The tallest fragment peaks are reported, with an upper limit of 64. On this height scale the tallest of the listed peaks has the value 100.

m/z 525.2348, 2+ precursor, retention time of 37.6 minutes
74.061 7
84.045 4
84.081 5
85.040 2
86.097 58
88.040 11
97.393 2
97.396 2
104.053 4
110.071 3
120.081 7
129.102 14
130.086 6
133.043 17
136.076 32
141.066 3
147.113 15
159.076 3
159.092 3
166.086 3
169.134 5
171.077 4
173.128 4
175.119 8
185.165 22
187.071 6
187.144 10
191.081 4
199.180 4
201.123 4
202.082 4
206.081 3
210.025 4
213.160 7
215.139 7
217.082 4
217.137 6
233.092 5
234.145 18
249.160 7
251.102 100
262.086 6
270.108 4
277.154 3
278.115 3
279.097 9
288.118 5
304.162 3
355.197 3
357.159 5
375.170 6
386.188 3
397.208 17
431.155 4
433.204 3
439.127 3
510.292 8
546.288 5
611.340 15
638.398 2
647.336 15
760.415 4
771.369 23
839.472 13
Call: DYC[Carbamidomethyl]TIYSK 99%
Calculated monoisotopic mass: 1048.4535 Da
Share of listed intensity explained: 67%
Cleavages seen: 6 of 7
Species: Porites lobata
Precursor neutral mass: 1048.455 Da
Order not fixed by the main ion series: D1-Y2
Assigned peaks: [(251.102, "a2"), (86.097, "immonium L/I"), (136.076, "immonium Y"), (771.369, "y6"), (234.145, "y2"), (133.043, "immonium C(cam)"), (397.208, "y3"), (611.340, "y5"), (147.113, "y1"), (129.102, "y1-H2O"), (88.040, "a1"), (187.144, "internal TI-CO"), (279.097, "b2"), (510.292, "y4"), (215.139, "internal TI"), (74.061, "immonium T"), (249.160, "internal IY-CO"), (130.086, "y1-NH3"), (262.086, "internal C[Carbamidomethyl]T"), (375.170, "internal C[Carbamidomethyl]TI"), (357.159, "internal C[Carbamidomethyl]TI-H2O"), (84.081, "immonium K-NH3"), (277.154, "internal IY"), (386.188, "y6^2"), (439.127, "b3")]

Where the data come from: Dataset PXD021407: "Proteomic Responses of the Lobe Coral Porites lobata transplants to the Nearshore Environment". Organism(s): Porites lobata. Sample conditions: material: coral fragment; extract: host S9 post-mitochondrial protein fraction, tryptic digest. Cleavage enzyme: trypsin. Fragmentation was carried out by HCD, with Q Exactive as the instrument.